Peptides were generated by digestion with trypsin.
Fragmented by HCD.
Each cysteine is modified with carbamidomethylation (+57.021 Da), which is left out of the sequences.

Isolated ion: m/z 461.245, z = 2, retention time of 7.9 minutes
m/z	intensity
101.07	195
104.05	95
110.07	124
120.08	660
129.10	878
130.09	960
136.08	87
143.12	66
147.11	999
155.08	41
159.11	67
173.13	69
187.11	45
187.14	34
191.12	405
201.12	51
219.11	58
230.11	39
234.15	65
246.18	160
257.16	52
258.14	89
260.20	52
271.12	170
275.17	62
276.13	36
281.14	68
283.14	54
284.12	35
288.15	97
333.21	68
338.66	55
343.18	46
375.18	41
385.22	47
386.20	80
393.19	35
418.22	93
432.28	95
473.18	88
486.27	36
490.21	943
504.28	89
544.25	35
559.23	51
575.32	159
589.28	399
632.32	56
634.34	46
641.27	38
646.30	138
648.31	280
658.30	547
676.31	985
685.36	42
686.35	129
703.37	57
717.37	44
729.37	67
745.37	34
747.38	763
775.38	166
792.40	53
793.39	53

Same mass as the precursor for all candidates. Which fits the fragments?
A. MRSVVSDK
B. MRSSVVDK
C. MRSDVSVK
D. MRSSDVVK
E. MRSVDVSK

C, which is MRSDVSVK. Count the b and y ions that match: 5 for A, 6 for B, 12 for C, 8 for D and 8 for E.

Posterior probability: 99%
Peaks accounted for:
- y1, 147.11
- b6, 676.31
- y1-NH3, 130.09
- b4, 490.21
- y1-H2O, 129.10
- a7, 747.38
- b6-H2O, 658.30
- b5, 589.28
- a6, 648.31
- b2-NH3, 271.12
- b7, 775.38
- y2, 246.18
- b2, 288.15
- imm M, 104.05
- y4, 432.28
- b4-NH3, 473.18
- y3, 333.21
- internal VS-CO, 159.11
- b6++, 338.66
- y6, 634.34
- internal VS, 187.11
- b3, 375.18